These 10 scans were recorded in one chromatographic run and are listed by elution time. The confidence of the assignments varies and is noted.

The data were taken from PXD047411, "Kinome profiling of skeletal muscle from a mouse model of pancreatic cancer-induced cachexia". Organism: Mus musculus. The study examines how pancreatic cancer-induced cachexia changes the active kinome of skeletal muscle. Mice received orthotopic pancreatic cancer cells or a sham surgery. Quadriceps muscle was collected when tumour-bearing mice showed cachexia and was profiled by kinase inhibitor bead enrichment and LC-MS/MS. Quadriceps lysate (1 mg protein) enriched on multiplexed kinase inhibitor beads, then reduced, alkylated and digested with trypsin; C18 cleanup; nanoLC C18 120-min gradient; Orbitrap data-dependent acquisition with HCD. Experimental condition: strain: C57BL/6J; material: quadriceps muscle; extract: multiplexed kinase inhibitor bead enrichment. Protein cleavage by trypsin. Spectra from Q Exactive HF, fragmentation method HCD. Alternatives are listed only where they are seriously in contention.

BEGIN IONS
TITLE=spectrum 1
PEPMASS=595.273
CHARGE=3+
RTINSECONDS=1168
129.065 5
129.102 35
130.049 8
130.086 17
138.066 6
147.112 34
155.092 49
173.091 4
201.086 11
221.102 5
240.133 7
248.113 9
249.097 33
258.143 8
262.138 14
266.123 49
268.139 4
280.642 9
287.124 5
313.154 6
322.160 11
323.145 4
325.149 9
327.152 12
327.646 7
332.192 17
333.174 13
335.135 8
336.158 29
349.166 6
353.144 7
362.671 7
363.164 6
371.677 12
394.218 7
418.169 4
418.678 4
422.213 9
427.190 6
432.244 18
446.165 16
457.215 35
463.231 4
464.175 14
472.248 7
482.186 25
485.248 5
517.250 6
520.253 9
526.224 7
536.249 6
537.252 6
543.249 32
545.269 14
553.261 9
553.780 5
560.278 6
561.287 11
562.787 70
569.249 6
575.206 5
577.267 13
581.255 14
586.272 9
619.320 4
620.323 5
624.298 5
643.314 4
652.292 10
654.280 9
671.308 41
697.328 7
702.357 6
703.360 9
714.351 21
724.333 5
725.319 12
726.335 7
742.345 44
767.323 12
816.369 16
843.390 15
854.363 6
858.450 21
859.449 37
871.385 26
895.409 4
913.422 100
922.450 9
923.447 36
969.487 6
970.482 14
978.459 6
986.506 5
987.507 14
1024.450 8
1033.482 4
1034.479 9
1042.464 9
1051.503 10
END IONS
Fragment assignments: 147.112 y(1), 262.138 y(2), 333.174 y(3), 432.244 y(4), 561.287 y(5), 816.369 y(8), 913.422 y(9), 457.215 y(9)²⁺, 1042.464 y(10), 543.249 b(4), 671.308 b(5), 336.158 b(5)²⁺, 742.345 b(6), 371.677 b(6)²⁺, 871.385 b(7), 129.102 y(1)-H2O, 130.086 y(1)-NH3, 895.409 y(9)-H2O, 1024.450 y(10)-H2O, 268.139 b(2)-NH3, 526.224 b(4)-NH3, 654.280 b(5)-NH3, 327.152 b(5)-H2O²⁺, 327.646 b(5)-NH3²⁺, 724.333 b(6)-H2O, 725.319 b(6)-NH3, 362.671 b(6)-H2O²⁺, 363.164 b(6)-NH3²⁺, 854.363 b(7)-NH3, 427.190 b(7)-H2O²⁺, 643.314 a(5), 714.351 a(6), 843.390 a(7), 353.144 PD(-18.01)GT internal, 482.186 PD(-18.01)GTE internal, 581.255 PD(-18.01)GTEV internal
Best match: QREEQAEPD(-18.01)GTEVADK
Confidence: weak
Competing matches: QREEQAEPDGT(-18.01)EVADK (very weak)
Same sequence; the site is what is uncertain.
Measured neutral mass: 1782.797 Da

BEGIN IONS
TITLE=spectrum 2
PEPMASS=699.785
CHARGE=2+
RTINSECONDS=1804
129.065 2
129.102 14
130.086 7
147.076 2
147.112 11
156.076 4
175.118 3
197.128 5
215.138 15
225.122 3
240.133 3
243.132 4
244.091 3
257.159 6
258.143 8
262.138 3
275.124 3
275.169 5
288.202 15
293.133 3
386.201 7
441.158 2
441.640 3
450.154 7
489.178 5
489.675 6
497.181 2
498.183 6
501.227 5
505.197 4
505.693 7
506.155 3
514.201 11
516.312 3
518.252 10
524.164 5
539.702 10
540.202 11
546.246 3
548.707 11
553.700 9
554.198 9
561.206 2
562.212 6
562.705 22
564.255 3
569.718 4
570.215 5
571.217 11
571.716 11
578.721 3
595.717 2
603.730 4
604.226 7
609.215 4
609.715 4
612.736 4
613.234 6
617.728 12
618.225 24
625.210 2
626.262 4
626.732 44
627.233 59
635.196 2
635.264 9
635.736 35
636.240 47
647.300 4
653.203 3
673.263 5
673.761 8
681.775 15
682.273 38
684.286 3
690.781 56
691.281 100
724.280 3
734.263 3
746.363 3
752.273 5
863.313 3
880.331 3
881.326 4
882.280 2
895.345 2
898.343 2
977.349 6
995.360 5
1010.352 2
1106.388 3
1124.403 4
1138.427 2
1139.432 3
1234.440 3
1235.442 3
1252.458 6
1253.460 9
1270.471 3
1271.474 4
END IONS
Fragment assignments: 147.112 y(1), 275.169 y(2), 518.252 y(4), 647.300 y(5), 746.363 y(6), 514.201 y(8)²⁺, 578.721 y(9)²⁺, 635.264 y(10)²⁺, 243.132 b(2), 653.203 b(5), 752.273 b(6), 995.360 b(8), 1124.403 b(9), 1252.458 b(10), 129.102 y(1)-H2O, 130.086 y(1)-NH3, 257.159 y(2)-H2O, 258.143 y(2)-NH3, 386.201 y(3)-H2O, 501.227 y(4)-NH3, 895.345 y(7)-H2O, 505.197 y(8)-H2O²⁺, 505.693 y(8)-NH3²⁺, 1138.427 y(9)-H2O, 569.718 y(9)-H2O²⁺, 570.215 y(9)-NH3²⁺, 626.262 y(10)-H2O²⁺, 225.122 b(2)-H2O, 635.196 b(5)-H2O, 734.263 b(6)-H2O, 863.313 b(7)-H2O, 977.349 b(8)-H2O, 1106.388 b(9)-H2O, 1234.440 b(10)-H2O, 1235.442 b(10)-NH3, 215.138 a(2), 625.210 a(5), 724.280 a(6), 690.781 precursor-H2O²⁺, 524.164 LENE(+37.95) internal, 1253.460 b(10) M+1
Best match: ELENEVENEQK plus a calcium ion in place of two protons (+37.947 Da), site not determined
Confidence: strong
Competing matches: none in contention
Measured neutral mass: 1397.555 Da

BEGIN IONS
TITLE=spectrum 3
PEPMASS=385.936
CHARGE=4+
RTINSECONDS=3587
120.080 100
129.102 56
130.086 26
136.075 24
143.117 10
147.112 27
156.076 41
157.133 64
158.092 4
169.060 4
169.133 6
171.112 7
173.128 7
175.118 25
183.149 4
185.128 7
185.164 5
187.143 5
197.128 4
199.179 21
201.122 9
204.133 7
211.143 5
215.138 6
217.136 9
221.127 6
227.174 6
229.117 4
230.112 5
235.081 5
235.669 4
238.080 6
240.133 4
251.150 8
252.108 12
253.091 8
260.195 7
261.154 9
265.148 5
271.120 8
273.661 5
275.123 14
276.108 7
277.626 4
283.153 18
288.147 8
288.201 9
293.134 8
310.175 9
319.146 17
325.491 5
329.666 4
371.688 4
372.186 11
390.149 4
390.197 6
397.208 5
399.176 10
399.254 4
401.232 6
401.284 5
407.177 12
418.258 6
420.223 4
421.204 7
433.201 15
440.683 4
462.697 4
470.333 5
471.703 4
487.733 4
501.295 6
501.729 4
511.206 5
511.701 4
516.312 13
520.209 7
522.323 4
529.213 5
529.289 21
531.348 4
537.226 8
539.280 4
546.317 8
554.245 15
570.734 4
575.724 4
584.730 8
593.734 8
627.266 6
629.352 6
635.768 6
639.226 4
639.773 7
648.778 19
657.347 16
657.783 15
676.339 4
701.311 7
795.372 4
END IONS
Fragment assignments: 147.112 y(1), 310.175 y(2), 539.280 y(4), 676.339 y(5), 471.703 y(7)²⁺, 529.213 y(8)²⁺, 657.783 y(11)²⁺, 227.174 b(2), 501.729 b(9)²⁺, 129.102 y(1)-H2O, 130.086 y(1)-NH3, 420.223 y(3)-H2O, 421.204 y(3)-NH3, 329.666 y(5)-H2O²⁺, 462.697 y(7)-H2O²⁺, 520.209 y(8)-H2O²⁺, 648.778 y(11)-H2O²⁺, 199.179 a(2), 136.075 imm. Y
Best match: LLGSIDIDHTQYK and a calcium ion in place of two protons (+37.947 Da), position not fixed by the fragments
Confidence: strong
Competing matches: none in contention
Measured neutral mass: 1539.715 Da

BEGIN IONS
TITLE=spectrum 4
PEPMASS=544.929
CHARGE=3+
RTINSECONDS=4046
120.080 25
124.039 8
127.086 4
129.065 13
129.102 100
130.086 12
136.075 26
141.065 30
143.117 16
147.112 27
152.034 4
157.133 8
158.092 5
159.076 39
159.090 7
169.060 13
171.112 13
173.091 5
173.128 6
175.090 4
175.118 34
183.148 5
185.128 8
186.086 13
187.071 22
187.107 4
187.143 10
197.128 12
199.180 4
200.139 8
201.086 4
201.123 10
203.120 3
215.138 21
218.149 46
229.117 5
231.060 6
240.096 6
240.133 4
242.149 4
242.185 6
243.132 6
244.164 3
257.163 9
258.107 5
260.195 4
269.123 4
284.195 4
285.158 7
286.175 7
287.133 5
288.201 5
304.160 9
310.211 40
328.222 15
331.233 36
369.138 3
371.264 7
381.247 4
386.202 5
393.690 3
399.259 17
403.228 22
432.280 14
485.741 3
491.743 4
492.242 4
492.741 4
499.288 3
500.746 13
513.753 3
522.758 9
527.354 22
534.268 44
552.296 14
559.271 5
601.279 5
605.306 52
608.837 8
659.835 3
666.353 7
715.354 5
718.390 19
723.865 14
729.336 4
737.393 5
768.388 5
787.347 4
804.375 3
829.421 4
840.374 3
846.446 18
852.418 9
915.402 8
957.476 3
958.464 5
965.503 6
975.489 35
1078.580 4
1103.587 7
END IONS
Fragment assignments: 175.118 y(1), 304.160 y(2), 403.228 y(3), 534.268 y(4), 605.306 y(5), 718.390 y(6), 846.446 y(7), 975.489 y(8), 1103.587 y(9), 552.296 y(9)²⁺, 608.837 y(10)²⁺, 666.353 y(11)²⁺, 723.865 y(12)²⁺, 187.071 b(2), 787.347 b(7), 915.402 b(8), 158.092 y(1)-NH3, 287.133 y(2)-NH3, 386.202 y(3)-NH3, 829.421 y(7)-NH3, 957.476 y(8)-H2O, 958.464 y(8)-NH3, 715.354 y(12)-NH3²⁺, 169.060 b(2)-H2O, 159.076 a(2), 499.288 LKEQ internal
Best match: GQ(+0.98)DDLKEQLAMVER
Confidence: strong
Competing matches: none in contention
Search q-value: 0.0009 | Protein match: Myosin-4 (Myh4, Q5SX39) | Measured neutral mass: 1631.765 Da | Stretches of unproven order: G1-Q2

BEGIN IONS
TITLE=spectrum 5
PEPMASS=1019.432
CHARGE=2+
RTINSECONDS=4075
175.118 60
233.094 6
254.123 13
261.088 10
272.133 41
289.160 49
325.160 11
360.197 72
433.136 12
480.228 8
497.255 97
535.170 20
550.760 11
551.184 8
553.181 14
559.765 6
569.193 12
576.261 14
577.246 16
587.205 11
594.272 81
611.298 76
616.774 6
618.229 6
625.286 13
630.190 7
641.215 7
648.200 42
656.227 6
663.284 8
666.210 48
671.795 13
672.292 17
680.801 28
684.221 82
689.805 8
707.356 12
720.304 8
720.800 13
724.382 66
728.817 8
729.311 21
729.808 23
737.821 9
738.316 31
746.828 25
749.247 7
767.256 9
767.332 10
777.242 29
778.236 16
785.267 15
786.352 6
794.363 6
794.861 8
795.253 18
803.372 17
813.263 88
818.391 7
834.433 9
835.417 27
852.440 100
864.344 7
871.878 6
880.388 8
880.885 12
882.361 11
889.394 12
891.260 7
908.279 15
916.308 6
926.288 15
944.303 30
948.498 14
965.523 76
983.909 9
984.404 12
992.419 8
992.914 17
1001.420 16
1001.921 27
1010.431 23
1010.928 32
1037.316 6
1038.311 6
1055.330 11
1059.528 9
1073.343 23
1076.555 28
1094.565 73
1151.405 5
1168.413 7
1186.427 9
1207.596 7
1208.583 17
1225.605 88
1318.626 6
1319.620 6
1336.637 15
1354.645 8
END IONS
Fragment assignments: nothing assigned
Best match: unassigned
Measured neutral mass: 2036.849 Da

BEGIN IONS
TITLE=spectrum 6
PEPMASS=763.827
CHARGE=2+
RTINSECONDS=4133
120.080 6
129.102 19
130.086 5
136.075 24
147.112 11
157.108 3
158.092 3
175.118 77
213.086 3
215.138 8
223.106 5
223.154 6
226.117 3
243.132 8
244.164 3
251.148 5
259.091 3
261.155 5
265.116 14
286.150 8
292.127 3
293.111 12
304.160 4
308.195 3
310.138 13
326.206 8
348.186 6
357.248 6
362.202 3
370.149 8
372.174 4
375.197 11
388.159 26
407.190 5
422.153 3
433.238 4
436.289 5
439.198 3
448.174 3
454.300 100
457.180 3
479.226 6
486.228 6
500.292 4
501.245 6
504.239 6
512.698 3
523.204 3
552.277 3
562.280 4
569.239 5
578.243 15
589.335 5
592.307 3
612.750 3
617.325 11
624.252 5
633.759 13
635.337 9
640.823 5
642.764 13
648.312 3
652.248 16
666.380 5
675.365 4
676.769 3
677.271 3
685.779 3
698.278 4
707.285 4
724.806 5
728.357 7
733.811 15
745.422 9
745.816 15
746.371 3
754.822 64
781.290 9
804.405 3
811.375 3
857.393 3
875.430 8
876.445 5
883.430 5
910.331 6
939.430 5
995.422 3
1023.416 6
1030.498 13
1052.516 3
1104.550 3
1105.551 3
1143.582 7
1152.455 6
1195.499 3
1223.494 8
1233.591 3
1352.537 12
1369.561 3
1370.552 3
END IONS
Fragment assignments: 175.118 y(1), 304.160 y(2), 375.197 y(3), 504.239 y(4), 617.325 y(5), 746.371 y(6), 578.243 y(9)²⁺, 642.764 y(10)²⁺, 707.285 y(11)²⁺, 243.132 b(2), 372.174 b(3), 652.248 b(5), 781.290 b(6), 910.331 b(7), 1023.416 b(8), 1152.455 b(9), 1223.494 b(10), 1352.537 b(11), 157.108 y(1)-H2O, 158.092 y(1)-NH3, 286.150 y(2)-H2O, 486.228 y(4)-H2O, 728.357 y(6)-H2O, 857.393 y(7)-H2O, 512.698 y(8)-H2O²⁺, 569.239 y(9)-H2O²⁺, 633.759 y(10)-H2O²⁺, 698.278 y(11)-H2O²⁺, 215.138 a(2), 624.252 a(5), 995.422 a(8), 1195.499 a(10), 754.822 precursor-H2O²⁺
Best match: IEELEEEIEAER with a calcium ion in place of two protons (+37.947 Da); the site is not settled
Confidence: weak
Competing matches: IEELEEELEAER, carrying a calcium ion in place of two protons (+37.947 Da) at an undetermined site (weak)
Leucine and isoleucine cannot be told apart here.
Measured neutral mass: 1525.639 Da

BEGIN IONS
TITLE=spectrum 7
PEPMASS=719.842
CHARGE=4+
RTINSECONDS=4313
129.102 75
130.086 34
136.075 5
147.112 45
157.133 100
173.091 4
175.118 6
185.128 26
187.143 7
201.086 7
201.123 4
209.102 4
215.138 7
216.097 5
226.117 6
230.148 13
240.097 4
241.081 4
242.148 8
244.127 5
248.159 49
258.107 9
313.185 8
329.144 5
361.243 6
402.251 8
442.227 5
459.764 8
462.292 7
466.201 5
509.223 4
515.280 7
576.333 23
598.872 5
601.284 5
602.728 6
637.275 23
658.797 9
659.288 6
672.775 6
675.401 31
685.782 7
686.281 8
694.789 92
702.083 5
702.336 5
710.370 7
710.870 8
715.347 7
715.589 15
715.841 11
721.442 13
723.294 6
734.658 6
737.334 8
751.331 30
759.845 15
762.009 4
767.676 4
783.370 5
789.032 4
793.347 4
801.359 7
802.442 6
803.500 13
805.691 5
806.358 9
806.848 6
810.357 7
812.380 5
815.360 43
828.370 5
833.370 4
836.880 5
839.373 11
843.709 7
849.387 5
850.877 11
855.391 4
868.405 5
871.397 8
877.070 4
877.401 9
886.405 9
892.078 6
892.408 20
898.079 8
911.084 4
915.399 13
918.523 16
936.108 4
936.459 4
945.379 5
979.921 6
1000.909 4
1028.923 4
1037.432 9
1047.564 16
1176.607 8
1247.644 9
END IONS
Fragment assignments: 147.112 y(1), 248.159 y(2), 361.243 y(3), 462.292 y(4), 576.333 y(5), 675.401 y(6), 803.500 y(7), 402.251 y(7)²⁺, 918.523 y(8), 459.764 y(8)²⁺, 1047.564 y(9), 1176.607 y(10), 1247.644 y(11), 812.380 y(21)³⁺, 855.391 y(22)³⁺, 898.079 y(23)³⁺, 702.083 y(24)⁴⁺, 185.128 b(2), 313.185 b(3), 442.227 b(4), 637.275 b(11)²⁺, 694.789 b(12)²⁺, 751.331 b(13)²⁺, 815.360 b(14)²⁺, 850.877 b(15)²⁺, 915.399 b(16)²⁺, 979.921 b(17)²⁺, 1037.432 b(18)²⁺, 734.658 b(19)³⁺, 767.676 b(20)³⁺, 805.691 b(21)³⁺, 839.373 b(22)³⁺, 877.070 b(23)³⁺, 129.102 y(1)-H2O, 130.086 y(1)-NH3, 230.148 y(2)-H2O, 515.280 y(9)-H2O²⁺, 685.782 b(12)-H2O²⁺, 686.281 b(12)-NH3²⁺, 806.358 b(14)-H2O²⁺, 806.848 b(14)-NH3²⁺, 1028.923 b(18)-NH3²⁺, 157.133 a(2), 715.589 precursor-NH3⁴⁺, 173.091 EA-CO internal, 187.143 TL-CO internal, 201.086 EA internal, 209.102 AH internal, 215.138 TL internal, 216.097 NT internal, 240.097 QE-H2O internal, 242.148 LQ internal, 244.127 DK internal, 258.107 QE internal, 329.144 QEA internal, 466.201 QEAH internal, 702.336 y(24)⁴⁺ M+1, 715.841 precursor-NH3⁴⁺ M+1, 877.401 b(23)³⁺ M+1
Best match: ALQEAHQQTLDDLQAEEDKVNTLTK plus a calcium ion in place of two protons (+37.947 Da), site not determined
Confidence: strong
Competing matches: none in contention
Measured neutral mass: 2875.339 Da

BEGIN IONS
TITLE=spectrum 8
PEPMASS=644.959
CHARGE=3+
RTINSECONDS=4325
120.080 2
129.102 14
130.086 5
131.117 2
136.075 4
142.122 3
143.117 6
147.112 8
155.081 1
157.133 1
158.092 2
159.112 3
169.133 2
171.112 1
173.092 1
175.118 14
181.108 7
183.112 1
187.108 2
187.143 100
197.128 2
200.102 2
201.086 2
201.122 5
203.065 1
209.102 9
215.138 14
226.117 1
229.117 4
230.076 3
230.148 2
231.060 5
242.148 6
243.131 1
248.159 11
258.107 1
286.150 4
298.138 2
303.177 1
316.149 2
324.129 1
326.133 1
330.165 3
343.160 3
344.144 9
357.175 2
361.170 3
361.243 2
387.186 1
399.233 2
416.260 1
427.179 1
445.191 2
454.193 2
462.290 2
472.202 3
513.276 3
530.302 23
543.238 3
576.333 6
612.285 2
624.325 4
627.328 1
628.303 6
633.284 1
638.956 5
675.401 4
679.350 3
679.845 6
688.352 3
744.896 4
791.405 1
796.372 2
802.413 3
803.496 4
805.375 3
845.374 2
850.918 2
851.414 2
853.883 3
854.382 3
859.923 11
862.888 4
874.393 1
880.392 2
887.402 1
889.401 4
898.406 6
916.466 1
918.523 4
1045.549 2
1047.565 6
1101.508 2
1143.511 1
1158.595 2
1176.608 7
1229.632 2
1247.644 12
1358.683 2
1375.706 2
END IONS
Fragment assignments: 175.118 y(1), 303.177 y(2), 416.260 y(3), 530.302 y(4), 612.285 y(10)²⁺, 805.375 y(14)²⁺, 862.888 y(15)²⁺, 898.406 y(16)²⁺, 209.102 b(2), 324.129 b(3), 158.092 y(1)-NH3, 286.150 y(2)-NH3, 399.233 y(3)-NH3, 513.276 y(4)-NH3, 628.303 y(5)-NH3, 796.372 y(14)-H2O²⁺, 853.883 y(15)-H2O²⁺, 854.382 y(15)-NH3²⁺, 889.401 y(16)-H2O²⁺, 181.108 a(2), 638.956 precursor-H2O³⁺, 343.160 IDN internal, 357.175 QID internal, 387.186 SVAE internal
Best match: HADSVAELGEQIDNLQR, carrying a calcium ion in place of two protons (+37.947 Da) at an undetermined site
Confidence: strong
Competing matches: none in contention
Measured neutral mass: 1931.855 Da

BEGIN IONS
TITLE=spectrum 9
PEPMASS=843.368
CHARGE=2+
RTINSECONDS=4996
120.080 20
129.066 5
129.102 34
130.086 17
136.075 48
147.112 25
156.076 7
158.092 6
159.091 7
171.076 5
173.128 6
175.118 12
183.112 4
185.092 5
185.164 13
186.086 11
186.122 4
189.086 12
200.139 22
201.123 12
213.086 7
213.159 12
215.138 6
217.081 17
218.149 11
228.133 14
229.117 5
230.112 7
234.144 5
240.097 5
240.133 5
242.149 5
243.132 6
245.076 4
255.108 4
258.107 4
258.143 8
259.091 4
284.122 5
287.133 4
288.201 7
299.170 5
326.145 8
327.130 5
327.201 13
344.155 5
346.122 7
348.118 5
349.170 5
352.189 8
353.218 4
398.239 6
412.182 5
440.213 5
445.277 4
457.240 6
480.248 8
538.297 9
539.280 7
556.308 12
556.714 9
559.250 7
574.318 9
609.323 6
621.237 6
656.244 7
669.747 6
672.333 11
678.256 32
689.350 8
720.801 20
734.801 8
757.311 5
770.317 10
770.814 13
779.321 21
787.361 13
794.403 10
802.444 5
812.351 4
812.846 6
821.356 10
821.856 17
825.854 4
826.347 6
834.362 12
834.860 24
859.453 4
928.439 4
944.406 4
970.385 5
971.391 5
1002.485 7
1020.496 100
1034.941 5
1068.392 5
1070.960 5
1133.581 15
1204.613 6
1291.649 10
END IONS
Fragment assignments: 147.112 y(1), 218.149 y(2), 445.277 y(4), 574.318 y(5), 689.350 y(6), 802.444 y(7), 859.453 y(8), 228.133 b(2), 129.102 y(1)-H2O, 130.086 y(1)-NH3, 201.123 y(2)-NH3, 556.308 y(5)-H2O, 672.333 y(6)-NH3, 457.240 y(9)-NH3²⁺, 720.801 y(13)-H2O²⁺, 440.213 b(4)-H2O, 200.139 a(2), 834.362 precursor-H2O²⁺, 834.860 precursor-NH3²⁺, 242.149 AGL internal, 299.170 NIA internal
Best match: NLTEEMAGLDENIAK, carrying a calcium ion in place of two protons (+37.947 Da) at an undetermined site
Confidence: strong
Competing matches: none in contention
Measured neutral mass: 1684.721 Da

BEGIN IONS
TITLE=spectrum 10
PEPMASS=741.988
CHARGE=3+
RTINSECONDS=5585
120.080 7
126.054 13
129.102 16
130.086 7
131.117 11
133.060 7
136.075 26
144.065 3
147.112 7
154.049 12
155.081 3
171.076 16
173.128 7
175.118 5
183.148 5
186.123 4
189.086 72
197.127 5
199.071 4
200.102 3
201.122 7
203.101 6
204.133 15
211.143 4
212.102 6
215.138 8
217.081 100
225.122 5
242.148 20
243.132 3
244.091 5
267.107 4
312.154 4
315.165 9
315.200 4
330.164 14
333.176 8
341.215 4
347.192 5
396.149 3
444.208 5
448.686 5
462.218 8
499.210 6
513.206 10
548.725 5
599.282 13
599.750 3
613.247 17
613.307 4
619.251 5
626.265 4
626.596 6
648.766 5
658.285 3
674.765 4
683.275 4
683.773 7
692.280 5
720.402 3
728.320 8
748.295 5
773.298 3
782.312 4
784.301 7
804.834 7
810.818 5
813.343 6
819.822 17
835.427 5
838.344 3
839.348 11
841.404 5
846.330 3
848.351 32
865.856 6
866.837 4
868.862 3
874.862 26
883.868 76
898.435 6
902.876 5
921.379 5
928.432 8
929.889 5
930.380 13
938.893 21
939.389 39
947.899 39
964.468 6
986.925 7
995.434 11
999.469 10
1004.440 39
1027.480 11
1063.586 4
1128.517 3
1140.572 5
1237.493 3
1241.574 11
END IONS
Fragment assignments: nothing assigned
Best match: unidentified
Measured neutral mass: 2222.942 Da